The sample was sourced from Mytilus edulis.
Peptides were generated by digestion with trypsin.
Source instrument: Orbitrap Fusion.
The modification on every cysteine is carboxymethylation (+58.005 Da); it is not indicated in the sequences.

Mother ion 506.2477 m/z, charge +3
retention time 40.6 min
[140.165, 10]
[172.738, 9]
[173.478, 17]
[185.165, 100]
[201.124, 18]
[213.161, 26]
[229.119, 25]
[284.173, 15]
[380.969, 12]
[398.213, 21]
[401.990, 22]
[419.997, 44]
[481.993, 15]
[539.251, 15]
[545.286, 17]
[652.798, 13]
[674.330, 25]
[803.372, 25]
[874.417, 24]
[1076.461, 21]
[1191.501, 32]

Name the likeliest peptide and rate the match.
LVLDSDAEEFGGHK
Conf.: 99%
Runners-up: -

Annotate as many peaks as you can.
185.165: a2 | 1191.501: y11 | 213.161: b2 | 674.330: y6 | 229.119: internal-LD | 803.372: y7 | 874.417: y8 | 398.213: y4 | 1076.461: y10 | 201.124: internal-LD-28 | 545.286: y5 | 284.173: y2 | 652.798: y12^2+

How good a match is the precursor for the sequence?
Error in ppm: +0.5 (calculated m/z 506.2475).

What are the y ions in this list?
y2, y4, y5, y6, y7, y8, y10, y11 and y12.

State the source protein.
1,4-alpha-glucan branching enzyme (MEDL_23370, A0A8S3RKR2), residues 637 to 650.